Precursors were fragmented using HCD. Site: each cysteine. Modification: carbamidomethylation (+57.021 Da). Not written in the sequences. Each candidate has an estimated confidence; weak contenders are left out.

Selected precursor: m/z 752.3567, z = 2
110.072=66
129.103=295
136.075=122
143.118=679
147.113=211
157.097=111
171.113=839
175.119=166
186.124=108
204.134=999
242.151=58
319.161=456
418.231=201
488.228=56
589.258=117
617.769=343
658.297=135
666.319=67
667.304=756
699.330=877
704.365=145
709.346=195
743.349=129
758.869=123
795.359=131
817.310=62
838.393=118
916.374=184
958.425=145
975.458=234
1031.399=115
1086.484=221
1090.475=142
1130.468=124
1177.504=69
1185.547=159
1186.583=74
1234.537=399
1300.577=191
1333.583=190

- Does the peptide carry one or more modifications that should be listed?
  Yes (deamidation on N12).

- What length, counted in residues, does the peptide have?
  It has 14 residues.

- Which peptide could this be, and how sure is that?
  AVVGSDHEYQVN[Deamidated]GK (prob. 0.99)

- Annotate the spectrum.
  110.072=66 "imm(H)"
129.103=295 "y1-H2O"
136.075=122 "imm(Y)"
143.118=679 "a2"
147.113=211 "y1"
157.097=111 "internal-VG"
171.113=839 "b2"
175.119=166 "?"
186.124=108 "y2-H2O"
204.134=999 "y2"
242.151=58 "?"
319.161=456 "y3"
418.231=201 "y4"
488.228=56 "y8^2"
589.258=117 "y10^2"
617.769=343 "y11^2"
658.297=135 "y12-H2O^2"
666.319=67 "b7"
667.304=756 "y12^2"
699.330=877 "?"
704.365=145 "?"
709.346=195 "y6"
743.349=129 "p-H2O^2"
758.869=123 "?"
795.359=131 "b8"
817.310=62 "?"
838.393=118 "y7"
916.374=184 "?"
958.425=145 "b9"
975.458=234 "y8"
1031.399=115 "?"
1086.484=221 "b10"
1090.475=142 "y9"
1130.468=124 "?"
1177.504=69 "y10"
1185.547=159 "b11"
1186.583=74 "?"
1234.537=399 "y11"
1300.577=191 "b12"
1333.583=190 "?"

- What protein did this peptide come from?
  Septin-9 (SEPTIN9, Q9UHD8), residues 498 to 511.